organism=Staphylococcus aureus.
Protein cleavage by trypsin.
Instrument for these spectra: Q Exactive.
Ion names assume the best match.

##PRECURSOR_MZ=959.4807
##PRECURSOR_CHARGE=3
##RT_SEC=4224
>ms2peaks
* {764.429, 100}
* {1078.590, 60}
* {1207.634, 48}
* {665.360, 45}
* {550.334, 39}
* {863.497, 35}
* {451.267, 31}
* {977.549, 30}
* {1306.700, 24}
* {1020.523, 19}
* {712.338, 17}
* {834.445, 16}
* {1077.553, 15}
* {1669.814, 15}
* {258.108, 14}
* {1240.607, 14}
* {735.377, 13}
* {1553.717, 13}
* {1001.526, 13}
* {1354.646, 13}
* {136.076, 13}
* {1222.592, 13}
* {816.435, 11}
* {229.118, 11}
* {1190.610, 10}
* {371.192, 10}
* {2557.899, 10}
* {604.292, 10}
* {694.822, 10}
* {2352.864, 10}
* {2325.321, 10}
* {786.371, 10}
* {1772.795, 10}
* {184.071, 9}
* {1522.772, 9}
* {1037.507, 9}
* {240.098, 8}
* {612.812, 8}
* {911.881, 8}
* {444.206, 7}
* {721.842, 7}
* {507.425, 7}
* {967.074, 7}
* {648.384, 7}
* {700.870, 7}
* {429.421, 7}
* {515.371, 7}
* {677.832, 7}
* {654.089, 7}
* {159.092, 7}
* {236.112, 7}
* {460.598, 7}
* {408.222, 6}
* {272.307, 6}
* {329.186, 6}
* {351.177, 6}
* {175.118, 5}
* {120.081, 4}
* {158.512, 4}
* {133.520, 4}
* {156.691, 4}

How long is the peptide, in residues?
24 residues in total.

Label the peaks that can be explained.
175.118 -> y1 +R, 451.267 -> y3 +YI, 550.334 -> y4 +V, 665.360 -> y5 +D, 764.429 -> y6 +V, 863.497 -> y7 +V, 977.549 -> y8 +N, 1078.590 -> y9 +T, 1207.634 -> y10 +E, 1306.700 -> y11 +V, 1522.772 -> y13 +SE, 258.108 -> b2 +EQ, 371.192 -> b3 +I, 735.377 -> b6 +LNH, 834.445 -> b7 +V, 1020.523 -> b8 +W, 1077.553 -> b9 +G, 1240.607 -> b10 +Y, 1354.646 -> b11 +N, 677.832 -> b11++, 1669.814 -> b14 +SEV, 1190.610 -> y10-NH3, 240.098 -> b2-H2O, 816.435 -> b7-H2O, 1222.592 -> b10-H2O, 712.338 -> b12-H2O++, 1553.717 -> b13-NH3, 229.118 -> internal EV, 351.177 -> internal NHV, 444.206 -> internal VETN, 136.076 -> imm(Y), 159.092 -> imm(W)

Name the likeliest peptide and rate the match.
EQILNHVWGYNSEVETNVVDVYIR, 0.99

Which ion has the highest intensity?
The annotation at m/z 764.429 is y6, which stands for the last 6 residues (VDVYIR), charge 1+.

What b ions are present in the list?
b2, b3, b6, b7, b8, b9, b10, b11 and b14.

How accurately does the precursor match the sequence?
The error is +2.2 ppm, given a calculated m/z of 959.4786.

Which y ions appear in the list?
y1, y3, y4, y5, y6, y7, y8, y9, y10, y11 and y13.